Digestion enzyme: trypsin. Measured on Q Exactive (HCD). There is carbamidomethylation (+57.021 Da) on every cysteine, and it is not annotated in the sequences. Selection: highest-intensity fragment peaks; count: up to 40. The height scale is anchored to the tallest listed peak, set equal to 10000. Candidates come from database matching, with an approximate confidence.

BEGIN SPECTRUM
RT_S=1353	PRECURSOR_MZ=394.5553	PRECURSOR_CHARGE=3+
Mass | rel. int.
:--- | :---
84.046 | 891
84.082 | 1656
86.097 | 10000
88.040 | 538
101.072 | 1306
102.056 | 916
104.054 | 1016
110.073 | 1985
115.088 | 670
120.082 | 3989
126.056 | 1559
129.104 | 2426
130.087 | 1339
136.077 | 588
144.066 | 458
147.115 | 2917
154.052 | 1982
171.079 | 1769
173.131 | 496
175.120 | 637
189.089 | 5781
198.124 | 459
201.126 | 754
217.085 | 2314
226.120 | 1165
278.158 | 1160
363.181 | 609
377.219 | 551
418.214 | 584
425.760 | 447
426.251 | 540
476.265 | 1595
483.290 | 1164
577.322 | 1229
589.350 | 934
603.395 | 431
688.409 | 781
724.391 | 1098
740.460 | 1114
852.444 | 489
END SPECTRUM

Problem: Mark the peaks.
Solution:
147.115 → y1 +K
278.158 → y2 +M
603.395 → y5 +LLV
740.460 → y6 +H
483.290 → y8^2 +PQ
217.085 → b2 +SE
129.104 → y1-18
130.087 → y1-17
426.251 → y7-17^2
189.089 → a2
226.120 → internal PQ
363.181 → internal PQH
476.265 → internal PQHL
589.350 → internal PQHLL
84.046 → Imm-E-18
84.082 → Imm-K-17
86.097 → Imm-L/I
101.072 → Imm-Q
102.056 → Imm-E
104.054 → Imm-M
110.073 → Imm-H

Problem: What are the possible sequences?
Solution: SEPQHLLVMK
Conf.: very high

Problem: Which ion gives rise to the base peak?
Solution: The m/z 86.097 peak is Imm-L/I, meaning the immonium ion of leucine or isoleucine.

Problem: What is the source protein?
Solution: Sodium/potassium-transporting ATPase subunit alpha-1 (ATP1A1, P05023), residues 499 to 508.

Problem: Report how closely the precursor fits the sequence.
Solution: From the calculated m/z, 394.5498, an error of +14.1 ppm follows.